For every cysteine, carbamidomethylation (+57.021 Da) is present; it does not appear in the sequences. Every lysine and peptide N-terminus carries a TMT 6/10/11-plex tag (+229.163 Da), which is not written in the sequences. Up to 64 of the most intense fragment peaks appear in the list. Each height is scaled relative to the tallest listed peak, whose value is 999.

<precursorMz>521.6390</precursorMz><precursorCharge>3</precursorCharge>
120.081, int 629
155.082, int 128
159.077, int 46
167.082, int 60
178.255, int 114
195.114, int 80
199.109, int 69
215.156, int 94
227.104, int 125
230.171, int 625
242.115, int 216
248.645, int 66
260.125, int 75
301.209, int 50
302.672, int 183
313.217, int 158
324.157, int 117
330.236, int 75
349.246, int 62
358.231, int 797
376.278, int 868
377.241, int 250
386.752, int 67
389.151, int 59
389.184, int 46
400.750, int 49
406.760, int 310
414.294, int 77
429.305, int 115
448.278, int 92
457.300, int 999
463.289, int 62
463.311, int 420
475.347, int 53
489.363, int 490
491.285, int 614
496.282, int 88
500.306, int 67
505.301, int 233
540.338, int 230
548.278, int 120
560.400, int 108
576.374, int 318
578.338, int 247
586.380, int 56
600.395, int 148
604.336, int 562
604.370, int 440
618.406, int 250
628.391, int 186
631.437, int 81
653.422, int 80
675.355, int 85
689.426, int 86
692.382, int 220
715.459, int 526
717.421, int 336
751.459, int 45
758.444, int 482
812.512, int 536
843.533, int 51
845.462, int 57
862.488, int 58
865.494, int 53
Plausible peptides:
* FNLPGLNDSK [high]
Chemical formula: C65[13C]8H117N15[15N]2O20 | Theoretical neutral mass: 1561.8870 Da | Mass error: +5.2 ppm | Share of listed intensity explained: 39% | Backbone bonds with an ion: 9 of 9 | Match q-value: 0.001 | From protein: Ribonuclease HII (rnhB, B8FRK8) | Residues: 101-110 | Precursor neutral mass: 1561.895 Da
Assigned peaks: 376.278 [y1], 463.311 [y2], 578.338 [y3], 692.382 [y4], 862.488 [y6], 377.241 [b1], 491.285 [b2], 604.370 [b3], 758.444 [b5], 675.355 [y4-NH3], 845.462 [y6-NH3], 349.246 [a1], 463.289 [a2], 576.374 [a3], 120.081 [immonium F], 230.171 [cleaved tag]

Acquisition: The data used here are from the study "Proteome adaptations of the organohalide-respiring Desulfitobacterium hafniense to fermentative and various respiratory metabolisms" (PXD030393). The material is from Desulfitobacterium hafniense DCB-2. Recorded for this sample: strain: DCB-2; material: cells; extract: OFF-Gel peptide fraction; fraction: 07. Proteolytic enzyme: trypsin. Setup: Orbitrap Fusion Lumos, HCD.